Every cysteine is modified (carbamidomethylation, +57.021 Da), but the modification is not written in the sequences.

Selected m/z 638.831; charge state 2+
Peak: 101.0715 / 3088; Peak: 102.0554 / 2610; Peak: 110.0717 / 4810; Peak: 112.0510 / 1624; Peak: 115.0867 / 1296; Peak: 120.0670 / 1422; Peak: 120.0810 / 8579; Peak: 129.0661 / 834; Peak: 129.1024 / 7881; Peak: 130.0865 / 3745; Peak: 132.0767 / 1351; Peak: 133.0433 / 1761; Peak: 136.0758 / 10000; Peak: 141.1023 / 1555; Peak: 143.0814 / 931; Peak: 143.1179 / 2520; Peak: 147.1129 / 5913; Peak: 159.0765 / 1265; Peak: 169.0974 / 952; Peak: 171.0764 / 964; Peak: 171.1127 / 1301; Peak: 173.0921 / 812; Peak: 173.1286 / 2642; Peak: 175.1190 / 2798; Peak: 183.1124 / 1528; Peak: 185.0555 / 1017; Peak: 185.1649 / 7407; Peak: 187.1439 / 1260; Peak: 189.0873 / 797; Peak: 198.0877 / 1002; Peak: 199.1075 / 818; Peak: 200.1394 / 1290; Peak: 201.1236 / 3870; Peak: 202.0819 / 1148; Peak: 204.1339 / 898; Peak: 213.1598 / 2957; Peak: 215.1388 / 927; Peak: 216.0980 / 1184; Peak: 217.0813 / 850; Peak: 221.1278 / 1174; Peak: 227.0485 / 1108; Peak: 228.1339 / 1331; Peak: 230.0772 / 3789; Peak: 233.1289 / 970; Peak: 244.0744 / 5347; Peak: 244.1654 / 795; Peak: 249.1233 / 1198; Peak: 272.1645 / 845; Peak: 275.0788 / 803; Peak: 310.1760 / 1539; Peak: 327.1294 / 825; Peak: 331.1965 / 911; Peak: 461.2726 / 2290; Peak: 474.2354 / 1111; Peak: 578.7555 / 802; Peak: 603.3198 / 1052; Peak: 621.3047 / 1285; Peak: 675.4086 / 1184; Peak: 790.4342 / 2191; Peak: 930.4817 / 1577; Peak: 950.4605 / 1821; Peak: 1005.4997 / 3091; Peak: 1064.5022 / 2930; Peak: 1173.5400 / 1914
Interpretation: VLNCDTISQVK (prob. 99%)
PTMs: only the fixed ones
Molecular formula: C53H93N15O19S
Calculated mass: 1275.6493 Da
Matched intensity: 32%
Backbone bonds with an ion: 6 of 10
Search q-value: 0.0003
Neutral mass: 1275.647 Da
Marked peaks:
Peak: 101.0715 / 3088 [Q immonium]; Peak: 102.0554 / 2610 [none]; Peak: 110.0717 / 4810 [none]; Peak: 112.0510 / 1624 [none]; Peak: 115.0867 / 1296 [none]; Peak: 120.0670 / 1422 [none]; Peak: 120.0810 / 8579 [none]; Peak: 129.0661 / 834 [none]; Peak: 129.1024 / 7881 [y1-H2O]; Peak: 130.0865 / 3745 [y1-NH3]; Peak: 132.0767 / 1351 [none]; Peak: 133.0433 / 1761 [C(cam) immonium]; Peak: 136.0758 / 10000 [none]; Peak: 141.1023 / 1555 [none]; Peak: 143.0814 / 931 [none]; Peak: 143.1179 / 2520 [none]; Peak: 147.1129 / 5913 [y1]; Peak: 159.0765 / 1265 [none]; Peak: 169.0974 / 952 [none]; Peak: 171.0764 / 964 [none]; Peak: 171.1127 / 1301 [none]; Peak: 173.0921 / 812 [none]; Peak: 173.1286 / 2642 [none]; Peak: 175.1190 / 2798 [none]; Peak: 183.1124 / 1528 [none]; Peak: 185.0555 / 1017 [none]; Peak: 185.1649 / 7407 [a2]; Peak: 187.1439 / 1260 [none]; Peak: 189.0873 / 797 [none]; Peak: 198.0877 / 1002 [none]; Peak: 199.1075 / 818 [none]; Peak: 200.1394 / 1290 [none]; Peak: 201.1236 / 3870 [none]; Peak: 202.0819 / 1148 [none]; Peak: 204.1339 / 898 [none]; Peak: 213.1598 / 2957 [b2]; Peak: 215.1388 / 927 [none]; Peak: 216.0980 / 1184 [none]; Peak: 217.0813 / 850 [none]; Peak: 221.1278 / 1174 [none]; Peak: 227.0485 / 1108 [none]; Peak: 228.1339 / 1331 [none]; Peak: 230.0772 / 3789 [none]; Peak: 233.1289 / 970 [none]; Peak: 244.0744 / 5347 [none]; Peak: 244.1654 / 795 [none]; Peak: 249.1233 / 1198 [none]; Peak: 272.1645 / 845 [none]; Peak: 275.0788 / 803 [none]; Peak: 310.1760 / 1539 [b3-NH3]; Peak: 327.1294 / 825 [none]; Peak: 331.1965 / 911 [none]; Peak: 461.2726 / 2290 [y4]; Peak: 474.2354 / 1111 [none]; Peak: 578.7555 / 802 [none]; Peak: 603.3198 / 1052 [none]; Peak: 621.3047 / 1285 [none]; Peak: 675.4086 / 1184 [y6]; Peak: 790.4342 / 2191 [y7]; Peak: 930.4817 / 1577 [none]; Peak: 950.4605 / 1821 [y8]; Peak: 1005.4997 / 3091 [none]; Peak: 1064.5022 / 2930 [y9]; Peak: 1173.5400 / 1914 [none]

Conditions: Sample species: Mus musculus. Sample details: strain: NOD; material: pancreatic islets. Digestion: trypsin. Data were collected on timsTOF. Fragments with a clear isotope pattern were recalculated as singly charged ions.